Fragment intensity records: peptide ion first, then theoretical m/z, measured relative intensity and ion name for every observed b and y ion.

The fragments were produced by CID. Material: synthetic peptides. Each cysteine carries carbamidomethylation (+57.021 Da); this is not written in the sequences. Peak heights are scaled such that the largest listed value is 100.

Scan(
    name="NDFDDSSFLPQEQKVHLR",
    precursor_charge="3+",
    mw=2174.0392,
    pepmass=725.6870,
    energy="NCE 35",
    m_z=[213.135, 230.077, 288.203, 377.146, 390.746, 425.262, 455.267, 492.173, 519.296, 524.330, 567.823, 607.199, 624.365, 652.425, 694.231, 697.899, 741.415, 780.484, 781.263, 784.931, 826.365, 842.444, 899.958, 909.526, 928.332, 944.429, 973.492, 1031.005, 1041.416, 1134.638, 1138.469, 1247.722, 1266.527, 1394.790, 1395.570, 1523.629, 1750.792],
    I=[1, 6, 1, 13, 1, 2, 1, 5, 1, 2, 25, 5, 18, 2, 4, 13, 19, 1, 2, 28, 1, 35, 79, 1, 2, 1, 100, 5, 4, 1, 1, 1, 1, 1, 1, 1, 1],
    ion=["y3^2+", "b2", "y2", "b3", "y6^2+", "y3", "y7^2+", "b4", "y8^2+", "y4", "y9^2+", "b5", "y10^2+", "y5", "b6", "y11^2+", "y12^2+", "y6", "b7", "y13^2+", "b14^2+", "y14^2+", "y15^2+", "y7", "b8", "b16^2+", "y16^2+", "y17^2+", "b9", "y9", "b10", "y10", "b11", "y11", "b12", "b13", "b15"]
)

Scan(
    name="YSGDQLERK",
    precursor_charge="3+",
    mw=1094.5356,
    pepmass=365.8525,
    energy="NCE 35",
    m_z=[147.113, 152.111, 216.632, 251.103, 273.174, 303.214, 308.124, 337.203, 394.717, 423.227, 432.257, 466.743, 475.222, 545.341, 551.210, 664.294, 673.399, 788.426, 793.336],
    I=[1, 1, 1, 10, 1, 2, 1, 9, 2, 74, 1, 100, 1, 1, 1, 1, 1, 1, 1],
    ion=["y1", "y2^2+", "y3^2+", "b2", "y4^2+", "y2", "b3", "y5^2+", "y6^2+", "y7^2+", "y3", "y8^2+", "b8^2+", "y4", "b5", "b6", "y5", "y6", "b7"]
)

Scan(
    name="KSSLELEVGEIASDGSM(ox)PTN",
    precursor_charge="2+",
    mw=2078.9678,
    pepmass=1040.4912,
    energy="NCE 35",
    m_z=[303.166, 331.161, 416.250, 478.197, 545.293, 565.229, 593.322, 622.250, 658.377, 672.356, 729.870, 737.277, 758.380, 787.420, 801.896, 824.309, 875.414, 886.488, 895.346, 923.941, 943.509, 974.464, 1008.430, 1072.552, 1137.473, 1185.636, 1194.494, 1256.673, 1293.563, 1343.705, 1422.605, 1458.732, 1515.754, 1535.689, 1602.786, 1664.732, 1749.821, 1777.816, 1846.874, 1864.848, 1947.922, 1951.880],
    I=[1, 26, 3, 6, 8, 8, 1, 11, 20, 1, 1, 12, 2, 37, 2, 39, 8, 93, 55, 2, 13, 14, 61, 47, 5, 100, 61, 72, 28, 23, 14, 31, 5, 8, 12, 4, 84, 1, 1, 1, 1, 1],
    ion=["b3", "y3", "b4", "y4", "b5", "y5", "b11^2+", "y6", "b6", "b13^2+", "b14^2+", "y7", "b15^2+", "b7", "b16^2+", "y8", "b17^2+", "b8", "y9", "b18^2+", "b9", "b19^2+", "y10", "b10", "y11", "b11", "y12", "b12", "y13", "b13", "y14", "b14", "b15", "y15", "b16", "y16", "b17", "y17", "b18", "y18", "b19", "y19"]
)

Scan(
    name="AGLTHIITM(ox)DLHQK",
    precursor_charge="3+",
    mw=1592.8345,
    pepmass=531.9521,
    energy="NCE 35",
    m_z=[206.619, 242.150, 263.161, 275.171, 297.174, 320.674, 343.198, 353.716, 394.192, 404.240, 412.230, 444.716, 477.758, 480.257, 501.258, 525.314, 557.800, 591.813, 593.341, 626.329, 640.341, 660.342, 676.853, 706.425, 724.372, 733.395, 761.906, 787.377, 807.472, 888.424, 954.508, 1001.508, 1069.535, 1114.593, 1182.619, 1319.678],
    I=[2, 5, 11, 11, 1, 2, 6, 3, 10, 4, 23, 32, 5, 10, 12, 11, 11, 1, 18, 33, 23, 37, 100, 26, 36, 65, 57, 12, 6, 16, 1, 7, 7, 4, 4, 1],
    ion=["y3^2+", "b3", "y4^2+", "y2", "b6^2+", "y5^2+", "b4", "b7^2+", "y6^2+", "b8^2+", "y3", "y7^2+", "b9^2+", "b5", "y8^2+", "y4", "y9^2+", "b11^2+", "b6", "y10^2+", "y5", "b12^2+", "y11^2+", "b7", "b13^2+", "y12^2+", "y13^2+", "y6", "b8", "y7", "b9", "y8", "b10", "y9", "b11", "b12"]
)

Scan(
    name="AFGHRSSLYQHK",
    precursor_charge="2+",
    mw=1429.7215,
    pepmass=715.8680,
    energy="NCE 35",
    m_z=[219.113, 276.134, 284.172, 372.183, 412.230, 413.193, 428.725, 510.257, 569.294, 574.286, 575.294, 578.305, 606.815, 642.815, 656.326, 680.349, 688.378, 743.358, 775.410, 856.442, 862.442, 1018.543, 1019.506, 1147.564, 1155.602, 1212.623, 1284.623],
    I=[1, 1, 11, 1, 3, 4, 1, 4, 11, 24, 15, 4, 10, 96, 4, 6, 7, 3, 3, 21, 9, 5, 36, 100, 1, 2, 15],
    ion=["b2", "b3", "y2", "b7^2+", "y3", "b4", "b8^2+", "b9^2+", "b5", "b10^2+", "y4", "y9^2+", "y10^2+", "b11^2+", "b6", "y11^2+", "y5", "b7", "y6", "b8", "y7", "y8", "b9", "b10", "y9", "y10", "b11"]
)